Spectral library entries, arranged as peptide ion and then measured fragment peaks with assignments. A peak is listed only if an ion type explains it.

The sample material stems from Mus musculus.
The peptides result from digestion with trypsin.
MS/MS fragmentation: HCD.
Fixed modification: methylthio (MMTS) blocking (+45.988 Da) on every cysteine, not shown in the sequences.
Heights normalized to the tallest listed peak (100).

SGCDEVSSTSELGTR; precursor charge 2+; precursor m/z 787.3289
145.061 5 b2+
175.119 11 y1+
229.118 7 internal EV
245.076 9 internal DE
300.156 4 internal ELG
333.189 7 y3+
391.074 5 b4-H2O+
394.074 6 internal CDE
409.084 12 b4+
446.272 7 y4+
520.117 7 b5-H2O+
538.127 11 b5+
662.346 10 y6+
763.393 11 y7+
850.427 25 y8+
919.447 5 y9-H2O+
937.458 100 y9+
1036.526 34 y10+
1165.571 10 y11+
1280.594 7 y12+
Match confidence: 99%

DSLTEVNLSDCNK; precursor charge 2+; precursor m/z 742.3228
129.102 75 y1-H2O+
130.086 15 y1-NH3+
147.113 19 y1+
173.128 14 internal SL-CO
175.071 21 a2+
183.113 26 internal SL-H2O
187.144 12 internal LT-CO
197.129 15 internal LT-H2O
200.140 31 internal NL-CO
201.123 29 internal SL
203.066 40 b2+
215.139 21 internal LT
228.134 18 internal NL
231.098 27 internal TE
261.156 24 y2+
298.139 56 b3-H2O+
316.150 23 b3+
399.188 39 b4-H2O+
410.152 29 y3+
417.198 23 b4+
525.179 31 y4+
528.230 27 b5-H2O+
612.210 73 y5+
725.293 31 y6+
839.338 100 y7+
938.408 97 y8+
1067.450 70 y9+
1168.497 90 y10+
Match confidence: 99%

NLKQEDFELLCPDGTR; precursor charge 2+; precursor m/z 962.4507
175.119 44 y1+
200.139 72 a2+
228.134 48 b2+
333.187 100 y3+
339.202 13 b3-NH3+
356.229 16 b3+
545.269 39 y5+
694.264 37 y6+
807.349 35 y7+
920.438 15 y8+
921.434 16 y8+ isotope
1049.476 17 y9+
1196.544 33 y10+
1440.620 14 y12+
Match confidence: 99%

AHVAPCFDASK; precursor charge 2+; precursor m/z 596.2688
84.081 16 Imm-K-NH3
110.071 19 Imm-H
129.102 31 y1-H2O+
130.086 10 y1-NH3+
147.113 27 y1+
181.108 18 a2+
209.103 100 b2+
234.145 7 y2+
237.135 6 internal HV
305.182 7 y3+
308.171 49 b3+
379.208 13 b4+
420.209 8 y4+
509.155 7 internal PCFD
560.750 14 y10++
567.279 6 y5+
580.190 9 internal PCFDA
813.326 46 y7+
884.364 38 y8+
983.430 27 y9+
Match confidence: 99%